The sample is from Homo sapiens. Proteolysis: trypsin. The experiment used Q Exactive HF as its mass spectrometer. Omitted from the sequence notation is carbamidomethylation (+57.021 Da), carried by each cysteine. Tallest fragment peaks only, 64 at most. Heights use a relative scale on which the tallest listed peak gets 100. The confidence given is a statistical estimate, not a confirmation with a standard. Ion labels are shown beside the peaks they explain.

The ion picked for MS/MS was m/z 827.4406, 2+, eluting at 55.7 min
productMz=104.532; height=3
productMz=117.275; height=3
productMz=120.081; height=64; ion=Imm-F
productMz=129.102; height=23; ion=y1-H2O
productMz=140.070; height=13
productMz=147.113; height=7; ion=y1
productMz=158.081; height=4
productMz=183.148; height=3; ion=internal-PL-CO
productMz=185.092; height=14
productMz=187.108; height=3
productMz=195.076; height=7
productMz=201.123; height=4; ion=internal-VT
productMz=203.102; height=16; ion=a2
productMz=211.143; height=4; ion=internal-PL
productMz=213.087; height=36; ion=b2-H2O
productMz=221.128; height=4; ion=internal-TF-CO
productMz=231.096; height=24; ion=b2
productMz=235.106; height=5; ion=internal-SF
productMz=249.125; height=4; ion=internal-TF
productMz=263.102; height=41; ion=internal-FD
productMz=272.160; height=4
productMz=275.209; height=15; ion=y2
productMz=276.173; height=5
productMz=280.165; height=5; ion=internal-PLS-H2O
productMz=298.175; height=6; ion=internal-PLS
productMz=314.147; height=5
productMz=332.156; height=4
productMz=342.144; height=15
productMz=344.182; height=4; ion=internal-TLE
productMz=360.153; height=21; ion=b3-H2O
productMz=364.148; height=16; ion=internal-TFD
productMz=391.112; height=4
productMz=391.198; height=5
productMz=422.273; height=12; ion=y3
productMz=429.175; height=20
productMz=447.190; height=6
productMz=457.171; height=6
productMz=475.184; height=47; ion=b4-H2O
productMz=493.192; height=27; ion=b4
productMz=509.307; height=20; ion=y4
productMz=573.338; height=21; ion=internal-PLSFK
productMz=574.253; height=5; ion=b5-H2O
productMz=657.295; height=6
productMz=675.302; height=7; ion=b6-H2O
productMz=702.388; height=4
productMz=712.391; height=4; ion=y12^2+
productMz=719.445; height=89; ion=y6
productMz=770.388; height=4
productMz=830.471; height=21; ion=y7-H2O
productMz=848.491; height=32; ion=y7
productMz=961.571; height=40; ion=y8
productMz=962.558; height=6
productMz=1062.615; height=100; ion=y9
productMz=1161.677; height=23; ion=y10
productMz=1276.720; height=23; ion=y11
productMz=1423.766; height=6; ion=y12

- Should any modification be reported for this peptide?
  None.

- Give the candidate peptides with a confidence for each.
  ETFDVTLEPLSFKK (99%)

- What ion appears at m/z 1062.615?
  m/z 1062.615, ion y9, the last 9 residues (TLEPLSFKK), charge 1+.

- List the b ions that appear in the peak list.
  b2 and b4.

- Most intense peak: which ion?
  mz=1062.615; ion=y9; description=the last 9 residues (TLEPLSFKK), charge 1+

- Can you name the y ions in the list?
  y1, y2, y3, y4, y6, y7, y8, y9, y10, y11 and y12.